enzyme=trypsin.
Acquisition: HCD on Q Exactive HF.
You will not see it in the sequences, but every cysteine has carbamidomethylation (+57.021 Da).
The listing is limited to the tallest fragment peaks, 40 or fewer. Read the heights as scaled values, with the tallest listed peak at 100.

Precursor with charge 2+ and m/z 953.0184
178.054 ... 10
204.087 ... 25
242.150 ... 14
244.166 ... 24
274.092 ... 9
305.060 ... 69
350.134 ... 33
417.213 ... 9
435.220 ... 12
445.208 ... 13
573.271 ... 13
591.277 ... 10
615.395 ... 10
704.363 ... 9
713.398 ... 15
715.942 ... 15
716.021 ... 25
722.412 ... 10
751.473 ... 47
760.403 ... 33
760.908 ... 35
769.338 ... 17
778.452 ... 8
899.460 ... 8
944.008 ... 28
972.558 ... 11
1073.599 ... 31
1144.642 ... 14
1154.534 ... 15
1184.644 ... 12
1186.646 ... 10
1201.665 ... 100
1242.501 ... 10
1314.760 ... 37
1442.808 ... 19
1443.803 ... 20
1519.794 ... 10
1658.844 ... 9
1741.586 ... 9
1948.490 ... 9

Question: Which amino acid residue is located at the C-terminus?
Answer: Lysine, i.e. K.

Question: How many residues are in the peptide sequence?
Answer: Its length is 17 residues.

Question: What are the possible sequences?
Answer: EGYLQIGATTQQAQRLK (0.99)

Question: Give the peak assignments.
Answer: {"int. LQ": 242.150, "b3": 350.134, "b4-H2O": 445.208, "b5-H2O": 573.271, "b5": 591.277, "y5": 615.395, "b6": 704.363, "y13-NH3²⁺": 713.398, "y14²⁺": 778.452, "precursor-H2O²⁺": 944.008, "y8": 972.558, "y9": 1073.599, "y10": 1144.642, "y11-NH3": 1184.644, "y11": 1201.665, "y12": 1314.760, "y13": 1442.808, "y13 13C": 1443.803}

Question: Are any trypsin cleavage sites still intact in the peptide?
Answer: Count: 1. Location: after R15.